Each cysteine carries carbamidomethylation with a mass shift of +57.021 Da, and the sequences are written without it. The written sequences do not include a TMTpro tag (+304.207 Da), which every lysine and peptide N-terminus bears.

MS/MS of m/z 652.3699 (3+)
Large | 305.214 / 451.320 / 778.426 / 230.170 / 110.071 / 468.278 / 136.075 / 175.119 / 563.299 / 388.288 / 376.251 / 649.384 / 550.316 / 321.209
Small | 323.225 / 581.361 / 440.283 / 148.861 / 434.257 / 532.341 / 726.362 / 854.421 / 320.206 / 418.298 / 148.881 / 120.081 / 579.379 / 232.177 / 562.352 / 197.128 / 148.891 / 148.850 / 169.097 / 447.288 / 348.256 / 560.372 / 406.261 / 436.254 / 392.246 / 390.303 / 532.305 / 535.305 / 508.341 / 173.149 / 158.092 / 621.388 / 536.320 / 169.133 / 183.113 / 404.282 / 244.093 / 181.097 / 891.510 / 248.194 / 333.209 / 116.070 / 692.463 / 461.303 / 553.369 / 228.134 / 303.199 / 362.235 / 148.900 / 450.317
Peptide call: ASSVEINEEIQK (high)
Mods: only the fixed ones; Monoisotopic mass: 1954.0868 Da; Precursor mass error: +0.5 ppm; Explained intensity: 33%; Bond coverage: 8 of 11; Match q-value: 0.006; Protein's organism: Mus musculus; Neutral mass: 1954.088 Da
Peak identities:
305.214 whole tag
348.256 a(1)
376.251 b(1)
451.320 y(1)
532.305 b(3)-H2O
550.316 b(3)
562.352 y(2)-NH3
579.379 y(2)
621.388 a(4)
649.384 b(4)
692.463 y(3)
778.426 b(5)
891.510 b(6)

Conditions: The sample was sourced from Mus musculus. Conditions of this sample: material: chondrocytes; extract: total protein (unenriched); fraction: 07. Cleavage enzyme: trypsin. Source instrument: Orbitrap Fusion Lumos.